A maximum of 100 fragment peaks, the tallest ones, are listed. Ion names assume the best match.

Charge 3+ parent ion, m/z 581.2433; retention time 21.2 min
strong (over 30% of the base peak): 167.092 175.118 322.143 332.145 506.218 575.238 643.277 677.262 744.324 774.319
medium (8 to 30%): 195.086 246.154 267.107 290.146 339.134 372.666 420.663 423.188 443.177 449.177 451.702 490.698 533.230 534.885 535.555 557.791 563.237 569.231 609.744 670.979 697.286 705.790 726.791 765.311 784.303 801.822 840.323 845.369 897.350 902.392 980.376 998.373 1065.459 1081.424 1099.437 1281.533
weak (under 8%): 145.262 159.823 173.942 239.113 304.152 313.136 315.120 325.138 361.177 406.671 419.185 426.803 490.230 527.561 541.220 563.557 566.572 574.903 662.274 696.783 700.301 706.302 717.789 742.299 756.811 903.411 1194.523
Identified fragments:
175.12: y1
290.15: y2
419.19: y3
506.22: y4
643.28: y5
322.14: y5++
744.32: y6
372.67: y6++
845.37: y7
423.19: y7++
902.39: y8
451.70: y8++
1065.46: y9
533.23: y9++
1281.53: y11
705.79: y12++
774.32: y13++
332.15: b2
677.26: b5
339.13: b5++
840.32: b6
420.66: b6++
897.35: b7
449.18: b7++
1099.44: b9
662.27: b11++
726.79: b12++
784.30: b13++
313.14: y5-H2O++
696.78: y12-H2O++
697.29: y12-NH3++
765.31: y13-H2O++
443.18: b3-H2O
980.38: b8-H2O
490.70: b8-H2O++
1081.42: b9-H2O
541.22: b9-H2O++
609.74: b10-H2O++
717.79: b12-H2O++
167.09: a1
304.15: a2
575.24: p-H2O+++
239.11: int TH
267.11: int HE
Best hit: H[Carbamidomethyl]HESEYGTTHSEDR
Confidence: 65%
Alternative assignments: [Carbamidomethyl]-HHESEYGTTHSEDR, probability 20%
Measured neutral mass: 1740.708 Da

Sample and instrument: The biological source of the sample is Arabidopsis thaliana. Digested with trypsin.